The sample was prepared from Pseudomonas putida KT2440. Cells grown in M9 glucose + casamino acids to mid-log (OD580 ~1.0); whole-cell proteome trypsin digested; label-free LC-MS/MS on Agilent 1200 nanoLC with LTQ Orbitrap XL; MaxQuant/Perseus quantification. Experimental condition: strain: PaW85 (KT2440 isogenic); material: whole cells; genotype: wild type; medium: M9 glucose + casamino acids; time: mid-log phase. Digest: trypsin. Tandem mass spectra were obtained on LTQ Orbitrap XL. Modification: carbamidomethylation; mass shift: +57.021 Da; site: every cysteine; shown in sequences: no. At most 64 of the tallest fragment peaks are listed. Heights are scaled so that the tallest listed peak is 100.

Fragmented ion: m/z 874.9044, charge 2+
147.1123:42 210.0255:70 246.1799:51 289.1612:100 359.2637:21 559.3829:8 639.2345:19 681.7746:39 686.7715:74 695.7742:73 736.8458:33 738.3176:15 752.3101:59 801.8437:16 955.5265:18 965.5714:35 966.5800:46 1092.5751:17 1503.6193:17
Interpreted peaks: 147.1123 y1 +K, 246.1799 y2 +V, 359.2637 y3 +L, 559.3829 y5 +SL, 955.5265 y9, 1092.5751 y10 +H, 736.8458 y13++ +GCY, 639.2345 b11++, 695.7742 b12++ +L, 1503.6193 b13 +L, 752.3101 b13++, 801.8437 b14++ +V, 686.7715 b12-H2O++
Candidate: FEGCYHGHSDSLLVK (confidence 99%)
PTMs: only the fixed ones
Elemental formula: C77H113N21O24S
Precursor error: -2.6 ppm
Bonds covered: 8 of 14
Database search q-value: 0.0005
Organism: Pseudomonas putida
Observed mass: 1747.794 Da